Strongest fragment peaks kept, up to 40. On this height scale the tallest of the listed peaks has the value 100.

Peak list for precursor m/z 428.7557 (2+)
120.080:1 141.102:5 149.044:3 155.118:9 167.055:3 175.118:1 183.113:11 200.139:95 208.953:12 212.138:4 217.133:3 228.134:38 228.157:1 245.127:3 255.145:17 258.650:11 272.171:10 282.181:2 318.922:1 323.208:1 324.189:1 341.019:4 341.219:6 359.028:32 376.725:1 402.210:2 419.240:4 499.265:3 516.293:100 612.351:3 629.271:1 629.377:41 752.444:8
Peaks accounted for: y1 at 175.12 | y2 at 272.17 | y3 at 419.24 | y4 at 516.29 | y4²⁺ at 258.65 | y5 at 629.38 | b2 at 228.13 | b3 at 341.22 | y2-NH3 at 255.15 | y3-NH3 at 402.21 | y4-NH3 at 499.27 | y5-NH3 at 612.35 | b3-H2O at 323.21 | b3-NH3 at 324.19 | a2 at 200.14 | int PF-CO at 217.13 | int PF at 245.13 | imm. F at 120.08
Hits:
#1 NIIPFPR, probability 98%
Precursor error: +0.2 ppm; Intensity explained: 77%; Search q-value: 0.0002; Observed mass: 855.497 Da; Order taken from the database: N1-I2

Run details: The sample was taken from Canis lupus familiaris. Recorded for this sample: strain: MDCK; material: small extracellular vesicles (100,000 g pellet) from conditioned medium; medium: culture medium without fetal bovine serum. Protease for the digest: trypsin. Instrument | Q Exactive.